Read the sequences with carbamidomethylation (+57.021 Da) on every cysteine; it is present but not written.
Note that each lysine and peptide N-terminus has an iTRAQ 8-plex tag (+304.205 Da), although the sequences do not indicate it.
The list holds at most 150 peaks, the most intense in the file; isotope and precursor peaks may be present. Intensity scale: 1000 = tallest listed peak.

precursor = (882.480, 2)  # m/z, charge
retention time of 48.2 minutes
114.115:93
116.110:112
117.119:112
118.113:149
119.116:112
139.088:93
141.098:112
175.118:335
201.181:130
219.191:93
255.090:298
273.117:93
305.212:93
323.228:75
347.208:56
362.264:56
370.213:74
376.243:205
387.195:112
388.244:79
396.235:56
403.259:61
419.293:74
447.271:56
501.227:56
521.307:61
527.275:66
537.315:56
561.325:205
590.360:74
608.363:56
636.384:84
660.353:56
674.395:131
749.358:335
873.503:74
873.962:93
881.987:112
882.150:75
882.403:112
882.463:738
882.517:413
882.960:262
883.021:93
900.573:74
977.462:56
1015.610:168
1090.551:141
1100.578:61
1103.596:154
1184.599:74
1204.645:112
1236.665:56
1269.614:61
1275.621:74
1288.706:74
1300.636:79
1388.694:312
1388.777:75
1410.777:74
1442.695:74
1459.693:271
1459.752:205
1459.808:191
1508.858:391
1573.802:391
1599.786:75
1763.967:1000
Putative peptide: AANLLLDFTNPDR [0.99]
PTMs: only the fixed ones | Monoisotopic mass: 1762.9521 Da | Backbone bonds with an ion: 8 of 12 | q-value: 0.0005 | Protein match: Serine/threonine-protein kinase VRK2 (Vrk2, Q8BN21) | Protein positions: 169-181 | Taxon: Mus musculus | Stretches of unproven order: A2-N3, F8-N10, P11-D12
Assigned peaks: 114.115 [tag reporter], 116.110 [tag reporter], 117.119 [tag reporter], 118.113 [tag reporter], 119.116 [tag reporter], 175.118 [y1], 273.117 [y2-NH3], 305.212 [tag ion], 376.243 [b1], 387.195 [y3], 419.293 [a2], 561.325 [b3], 749.358 [y6], 873.962 [prec-NH3^2+], 900.573 [b6], 977.462 [y8], 1015.610 [b7], 1090.551 [y9], 1300.636 [y11-NH3], 1388.694 [y12]

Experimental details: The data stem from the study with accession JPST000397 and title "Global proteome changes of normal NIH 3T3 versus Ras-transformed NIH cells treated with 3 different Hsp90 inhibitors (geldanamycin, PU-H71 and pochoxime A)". Organism of origin: Mus musculus. Experimental condition: material: cultured fibroblast cells; time: 24 h treatment; medium: DMEM with 10% fetal bovine serum; mixed in run: normal NIH-3T3 and Ras-transformed NIH-3T3 cells treated with vehicle (DMSO), geldanamycin, PU-H71 or pochoxime A. Digested with trypsin. Mass spectrometer used: TripleTOF 5600.